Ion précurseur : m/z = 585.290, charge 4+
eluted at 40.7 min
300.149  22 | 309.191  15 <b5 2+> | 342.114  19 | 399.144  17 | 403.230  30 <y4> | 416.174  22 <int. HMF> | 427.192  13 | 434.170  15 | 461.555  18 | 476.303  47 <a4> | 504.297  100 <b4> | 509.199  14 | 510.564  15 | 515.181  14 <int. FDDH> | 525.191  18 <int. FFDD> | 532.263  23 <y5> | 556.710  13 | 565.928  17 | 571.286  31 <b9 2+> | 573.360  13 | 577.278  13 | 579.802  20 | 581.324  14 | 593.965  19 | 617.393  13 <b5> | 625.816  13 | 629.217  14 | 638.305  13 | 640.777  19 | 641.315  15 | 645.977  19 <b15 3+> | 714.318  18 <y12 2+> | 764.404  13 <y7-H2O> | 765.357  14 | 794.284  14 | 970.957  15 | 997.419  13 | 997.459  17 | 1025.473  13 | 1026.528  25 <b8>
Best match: IRPHIFFDDHMFHIEGAQK - 90%
Modifications: none | Chemical formula: C108H156N30O27S | Cleavages seen: 7 of 18 | Observed mass: 2337.131 Da

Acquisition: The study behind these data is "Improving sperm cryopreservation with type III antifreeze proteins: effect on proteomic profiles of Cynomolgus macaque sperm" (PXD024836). The sample: organism: Macaca fascicularis; material: sperm. The protein sample was treated with trypsin for digestion. Acquisition instrument: timsTOF Pro.